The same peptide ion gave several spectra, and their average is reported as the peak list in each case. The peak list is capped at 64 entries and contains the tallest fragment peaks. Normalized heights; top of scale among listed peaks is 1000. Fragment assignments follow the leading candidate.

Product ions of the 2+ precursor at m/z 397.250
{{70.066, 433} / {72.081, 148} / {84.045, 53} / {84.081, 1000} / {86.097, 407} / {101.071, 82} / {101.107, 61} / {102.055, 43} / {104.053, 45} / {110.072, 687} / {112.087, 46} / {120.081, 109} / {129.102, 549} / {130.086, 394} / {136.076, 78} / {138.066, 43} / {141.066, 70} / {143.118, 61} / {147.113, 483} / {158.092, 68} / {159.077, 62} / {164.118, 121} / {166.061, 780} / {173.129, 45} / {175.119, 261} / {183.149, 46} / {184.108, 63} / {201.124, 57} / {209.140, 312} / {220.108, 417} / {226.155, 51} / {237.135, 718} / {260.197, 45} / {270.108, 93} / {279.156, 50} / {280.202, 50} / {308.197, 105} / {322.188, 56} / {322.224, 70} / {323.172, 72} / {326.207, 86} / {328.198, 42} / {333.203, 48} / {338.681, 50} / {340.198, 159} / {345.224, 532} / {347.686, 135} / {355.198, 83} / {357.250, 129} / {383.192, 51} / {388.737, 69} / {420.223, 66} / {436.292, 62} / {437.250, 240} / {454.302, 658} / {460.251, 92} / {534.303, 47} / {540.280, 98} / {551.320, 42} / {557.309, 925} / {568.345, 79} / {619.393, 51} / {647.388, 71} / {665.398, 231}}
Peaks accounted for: 147.113 [y1] | 260.197 [y2] | 357.250 [y3] | 454.302 [y4] | 568.345 [y5] | 665.398 [y6] | 333.203 [y6(2+)] | 226.155 [b2] | 340.198 [b3] | 437.250 [b4] | 534.303 [b5] | 647.388 [b6] | 129.102 [y1-H2O] | 130.086 [y1-NH3] | 436.292 [y4-H2O] | 551.320 [y5-NH3] | 322.188 [b3-H2O] | 323.172 [b3-NH3] | 420.223 [b4-NH3] | 101.107 [a1] | 619.393 [a6] | 388.737 [precursor-NH3(2+)] | 308.197 [int. PPI] | 70.066 [immonium P] | 84.081 [immonium K-NH3] | 86.097 [immonium L/I]
Peptide matches:
1. KPNPPIK 0.99
PTMs: none; Formula: C37H64N10O9; Calculated monoisotopic mass: 792.4858 Da; Bonds covered: 6 of 6; Order taken from the database: none

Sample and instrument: Taxon: Escherichia coli. Fragmentation | HCD.